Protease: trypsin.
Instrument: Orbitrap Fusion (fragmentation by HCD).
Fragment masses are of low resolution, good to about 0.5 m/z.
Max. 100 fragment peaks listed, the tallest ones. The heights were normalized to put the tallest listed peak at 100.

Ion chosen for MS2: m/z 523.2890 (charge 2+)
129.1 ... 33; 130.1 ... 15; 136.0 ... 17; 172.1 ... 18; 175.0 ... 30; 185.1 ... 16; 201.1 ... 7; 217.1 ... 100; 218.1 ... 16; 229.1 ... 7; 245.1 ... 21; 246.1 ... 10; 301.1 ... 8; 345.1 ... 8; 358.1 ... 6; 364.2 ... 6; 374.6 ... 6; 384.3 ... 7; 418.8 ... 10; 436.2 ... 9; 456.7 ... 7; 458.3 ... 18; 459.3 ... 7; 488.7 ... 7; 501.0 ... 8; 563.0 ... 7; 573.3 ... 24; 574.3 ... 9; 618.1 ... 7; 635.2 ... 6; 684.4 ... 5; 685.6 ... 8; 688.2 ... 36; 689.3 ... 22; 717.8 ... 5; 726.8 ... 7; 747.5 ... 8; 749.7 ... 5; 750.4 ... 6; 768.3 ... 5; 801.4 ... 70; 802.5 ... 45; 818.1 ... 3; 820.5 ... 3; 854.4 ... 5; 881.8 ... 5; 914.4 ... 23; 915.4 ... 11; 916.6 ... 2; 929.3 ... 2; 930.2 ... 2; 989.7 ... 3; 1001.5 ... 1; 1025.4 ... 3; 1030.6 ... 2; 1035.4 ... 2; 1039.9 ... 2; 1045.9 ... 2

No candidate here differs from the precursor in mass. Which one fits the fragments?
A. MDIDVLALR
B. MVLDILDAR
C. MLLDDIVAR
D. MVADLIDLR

MLLDDIVAR, labeled C.

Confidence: 0.99
Labelled peaks:
y1: 175.0
a2: 217.1
y2-NH3: 229.1
b2: 245.1
y3: 345.1
b3: 358.1
y4: 458.3
y4 M+1: 459.3
y5: 573.3
y5 M+1: 574.3
y6: 688.2
y7: 801.4
y7 M+1: 802.5
y8: 914.4
y8 M+1: 915.4